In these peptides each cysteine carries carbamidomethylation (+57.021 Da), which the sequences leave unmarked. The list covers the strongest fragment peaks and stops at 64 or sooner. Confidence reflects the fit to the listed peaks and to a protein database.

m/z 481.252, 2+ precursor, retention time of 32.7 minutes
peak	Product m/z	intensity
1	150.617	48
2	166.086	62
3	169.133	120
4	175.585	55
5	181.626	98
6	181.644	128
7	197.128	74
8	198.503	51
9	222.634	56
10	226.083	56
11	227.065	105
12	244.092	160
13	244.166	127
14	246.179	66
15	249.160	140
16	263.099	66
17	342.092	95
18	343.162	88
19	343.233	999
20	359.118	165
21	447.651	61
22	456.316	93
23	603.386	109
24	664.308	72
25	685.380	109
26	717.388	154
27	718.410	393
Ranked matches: {"DQDFIPVK": "near certain, 99%"}
Elemental formula: C44H68N10O14
Calculated monoisotopic mass: 960.4916 Da
Share of listed intensity explained: 67%
Species: Saccharomyces cerevisiae
Order not fixed by the main ion series: D1-Q2, V7-K8
What each peak is: 246.179 y2, 343.233 y3, 456.316 y4, 603.386 y5, 718.410 y6, 244.092 b2, 359.118 b3, 226.083 b2-H2O, 227.065 b2-NH3, 342.092 b3-NH3, 169.133 int. PV-CO, 197.128 int. PV, 263.099 int. DF

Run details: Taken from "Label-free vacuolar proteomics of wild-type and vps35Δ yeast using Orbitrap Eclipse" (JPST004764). Organism: Saccharomyces cerevisiae. Sample conditions: strain: BY4741; material: isolated vacuoles; genotype: wild type; time: stationary phase. The digest was prepared with trypsin. Instrument used: Orbitrap Eclipse. Fragmentation used: HCD.